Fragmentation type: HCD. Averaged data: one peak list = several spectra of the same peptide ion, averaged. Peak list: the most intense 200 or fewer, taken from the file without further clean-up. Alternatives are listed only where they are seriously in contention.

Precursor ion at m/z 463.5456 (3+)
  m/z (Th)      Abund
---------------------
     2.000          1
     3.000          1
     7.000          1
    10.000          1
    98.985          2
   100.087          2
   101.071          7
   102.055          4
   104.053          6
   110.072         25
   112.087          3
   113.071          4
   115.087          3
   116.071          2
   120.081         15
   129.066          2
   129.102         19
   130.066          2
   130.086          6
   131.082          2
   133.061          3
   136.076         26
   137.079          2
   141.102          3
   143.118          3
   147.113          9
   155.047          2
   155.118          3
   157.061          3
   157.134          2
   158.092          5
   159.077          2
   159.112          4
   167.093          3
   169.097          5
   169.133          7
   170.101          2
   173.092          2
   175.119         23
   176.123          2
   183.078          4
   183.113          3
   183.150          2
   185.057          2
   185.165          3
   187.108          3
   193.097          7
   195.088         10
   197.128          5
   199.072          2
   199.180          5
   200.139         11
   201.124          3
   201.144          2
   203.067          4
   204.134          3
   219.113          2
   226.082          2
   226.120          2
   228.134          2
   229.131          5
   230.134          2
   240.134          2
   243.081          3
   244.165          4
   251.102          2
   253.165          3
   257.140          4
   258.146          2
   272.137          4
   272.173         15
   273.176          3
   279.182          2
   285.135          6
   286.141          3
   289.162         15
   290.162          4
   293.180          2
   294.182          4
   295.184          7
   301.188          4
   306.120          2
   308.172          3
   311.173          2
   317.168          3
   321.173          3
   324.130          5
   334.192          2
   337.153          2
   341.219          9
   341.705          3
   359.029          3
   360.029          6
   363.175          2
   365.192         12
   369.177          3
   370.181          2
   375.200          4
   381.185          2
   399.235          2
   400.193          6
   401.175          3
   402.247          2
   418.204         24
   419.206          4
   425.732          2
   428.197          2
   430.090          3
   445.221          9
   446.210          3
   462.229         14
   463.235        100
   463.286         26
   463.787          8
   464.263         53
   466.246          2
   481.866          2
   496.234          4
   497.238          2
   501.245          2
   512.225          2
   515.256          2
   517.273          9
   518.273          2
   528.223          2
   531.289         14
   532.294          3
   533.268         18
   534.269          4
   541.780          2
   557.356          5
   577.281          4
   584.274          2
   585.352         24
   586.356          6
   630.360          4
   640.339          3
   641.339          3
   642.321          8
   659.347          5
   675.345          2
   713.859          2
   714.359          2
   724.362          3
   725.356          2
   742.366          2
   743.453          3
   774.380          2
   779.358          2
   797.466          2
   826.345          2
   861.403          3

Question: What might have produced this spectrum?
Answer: HGLGM[Dioxidation]SDQIENR
Confidence: 99%

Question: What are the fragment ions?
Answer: y1 +R (175.12), y2 +N (289.16), y3 +E (418.20), y4 +I (531.29), y5 +Q (659.35), y6 +D (774.38), y7 +S (861.40), b2 +HG (195.09), b3 +L (308.17), b4 +G (365.19), b5 +M[Dioxidation] (528.22), y1-NH3 (158.09), y2-NH3 (272.14), y3-H2O (400.19), y3-NH3 (401.18), y4-H2O++ (257.14), y5-NH3 (642.32), y5-H2O++ (321.17), a2 (167.09), internal GLG (228.13), immonium Q (101.07), immonium E (102.06), immonium M (104.05), immonium H (110.07), immonium R-NH3 (112.09), y1 M+1 (176.12), y2 M+1 (290.16), y3 M+1 (419.21), y4 M+1 (532.29)

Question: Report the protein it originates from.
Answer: Argininosuccinate synthase (argG, P0A6E4), residues 271 to 282.

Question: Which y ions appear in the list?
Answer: y1, y2, y3, y4, y5, y6 and y7.

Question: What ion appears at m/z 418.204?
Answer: That's y3 at m/z 418.204, in other words the last 3 residues (ENR), charge 1+.

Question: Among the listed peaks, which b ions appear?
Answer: b2, b3, b4 and b5.